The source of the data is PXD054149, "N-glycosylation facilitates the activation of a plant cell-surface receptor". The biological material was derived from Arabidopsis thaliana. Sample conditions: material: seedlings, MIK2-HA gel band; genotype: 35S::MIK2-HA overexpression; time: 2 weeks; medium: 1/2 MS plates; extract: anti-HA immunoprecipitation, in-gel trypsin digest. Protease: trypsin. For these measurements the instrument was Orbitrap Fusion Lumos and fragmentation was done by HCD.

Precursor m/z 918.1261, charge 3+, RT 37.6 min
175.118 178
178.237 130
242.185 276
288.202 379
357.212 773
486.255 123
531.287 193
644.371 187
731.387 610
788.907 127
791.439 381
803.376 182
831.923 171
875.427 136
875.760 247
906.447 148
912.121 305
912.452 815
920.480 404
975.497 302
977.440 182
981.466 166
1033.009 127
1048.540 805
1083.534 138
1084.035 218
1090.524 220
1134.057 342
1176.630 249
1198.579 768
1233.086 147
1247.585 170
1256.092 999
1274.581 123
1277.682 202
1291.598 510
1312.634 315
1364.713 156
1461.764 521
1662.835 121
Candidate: KLN(deam)ETTDSSISNPSTKQEFLNEIR (firm, 99%)
Modifications: deamidation on N3 | Elemental formula: C116H190N32O45 | Explained intensity: 97% | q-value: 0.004 | Observed mass: 2751.356 Da | Order not fixed by the main ion series: S11-N12, N21-E22
Peak labels: y1 (175.12); b2 (242.19); y2 (288.20); b3 (357.21); b4 (486.26); y4 (531.29); y5 (644.37); y12^2+ (731.39); y6 (791.44); b7 (803.38); y14^2+ (831.92); y23^3+ (875.43); y23^3+ iso1 (875.76); p-H2O^3+ (912.12); p-NH3^3+ (912.45); y7 (920.48); y17^2+ (975.50); b9 (977.44); b18^2+ (981.47); y18^2+ (1033.01); y8 (1048.54); y19^2+ (1083.53); y19^2+ iso1 (1084.04); b10 (1090.52); y20^2+ (1134.06); y9 (1176.63); y21^2+ (1198.58); b22^2+ (1233.09); y22-NH3^2+ (1247.59); y22^2+ (1256.09); b12-NH3 (1274.58); y10 (1277.68); b12 (1291.60); y23^2+ (1312.63); y11 (1364.71); y12 (1461.76); y14 (1662.84)